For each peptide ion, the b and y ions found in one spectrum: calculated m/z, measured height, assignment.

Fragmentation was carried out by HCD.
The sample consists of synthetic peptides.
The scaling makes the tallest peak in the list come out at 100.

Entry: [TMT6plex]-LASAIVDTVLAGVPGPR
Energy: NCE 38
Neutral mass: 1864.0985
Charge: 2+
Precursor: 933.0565
    Peak m/z      rel_int          Ion
    175.1190           10           y1
    272.1717           10           y2
    329.1932            4           y3
    343.2543          100           b1
    414.2914           56           b2
    426.2459           54           y4
    501.3234           44           b3
    525.3143            4           y5
    572.3605           45           b4
    582.3358            9           y6
    653.3729            6           y7
    685.4446           23           b5
    766.4570            4           y8
    784.5130            6           b6
    865.5254            3           y9
    899.5400            9           b7
    966.5731           17          y10
   1000.5876            4           b8
   1081.6000            5          y11
   1099.6560            2           b9
   1180.6685            4          y12
   1293.7526            2          y13
   1451.8217            1          y15

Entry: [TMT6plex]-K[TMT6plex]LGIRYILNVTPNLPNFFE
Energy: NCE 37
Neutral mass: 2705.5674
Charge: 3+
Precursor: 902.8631
    Peak m/z      rel_int          Ion
    148.0604            7           y1
    295.1288           17           y2
    442.1973            3           y3
    513.8630            5         b5++
    587.4281            8           b1
    595.3947            4         b6++
    651.9368            8         b7++
    653.2930           14           y5
    708.4788            9         b8++
    765.5002           71         b9++
    766.3770            2           y6
    815.0344           42        b10++
    865.5583           83        b11++
    914.0847            4        b12++
    971.1061          100        b13++
   1027.6482           17        b14++
   1133.1960            6        b16++
   1415.9503            2           b8
   1529.9932            2           b9

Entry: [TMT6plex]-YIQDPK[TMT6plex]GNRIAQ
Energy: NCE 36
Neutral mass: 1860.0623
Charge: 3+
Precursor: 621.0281
    Peak m/z      rel_int          Ion
    147.0764            3           y1
    218.1135            2           y2
    393.2336            9           b1
    506.3176            6           b2
    556.8405          100         y8++
    602.3605            3         b6++
    630.8713            1         b7++
    634.3762            5           b3
    658.3631            2           y6
    678.3833            2        y10++
    687.8927            2         b8++
    734.9253            2        y11++
    749.4031           46           b4
   1112.6737            1           y8

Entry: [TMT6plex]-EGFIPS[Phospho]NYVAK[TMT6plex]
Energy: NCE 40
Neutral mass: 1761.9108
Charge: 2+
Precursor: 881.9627
    Peak m/z      rel_int          Ion
    359.2128           20           b1
    376.2757           41           y1
    416.2343           33           b2
    447.3128           37           y2
    546.3813           13           y3
    563.3027          100           b3
    676.3867           43           b4
    709.4446            4           y4
    823.4875            3           y5

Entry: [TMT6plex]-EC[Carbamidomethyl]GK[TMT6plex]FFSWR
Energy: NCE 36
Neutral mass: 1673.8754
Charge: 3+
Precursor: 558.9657
    Peak m/z      rel_int          Ion
    175.1190          100           y1
    359.2128           22           b1
    361.1983            9           y2
    448.2303           10           y3
    467.2650           42         b4++
    519.2435            7           b2
    540.7993           59         b5++
    550.3162            4         y6++
    576.2649            3           b3
    578.8269           14         y7++
    595.2987           12           y4
    614.3334           68         b6++
    657.8495           99         b7++
    658.8422           64         y8++
    742.3671           18           y5
    750.8891           46         b8++

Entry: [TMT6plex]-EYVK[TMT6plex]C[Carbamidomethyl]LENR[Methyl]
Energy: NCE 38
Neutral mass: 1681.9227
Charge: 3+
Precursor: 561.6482
    Peak m/z      rel_int          Ion
    189.1346           61           y1
    303.1775          100           y2
    359.2128           33           b1
    432.2201            5           y3
    489.8049           33         b4++
    522.2761           16           b2
    531.8000           10         y6++
    545.3042            5           y4
    569.8202           32         b5++
    581.3342           10         y7++
    621.3445            8           b3
    626.3622           18         b6++
    662.8658           20         y8++
    690.8835           42         b7++
    705.3348            6           y5
    747.9050           17         b8++
   1062.5928            1           y6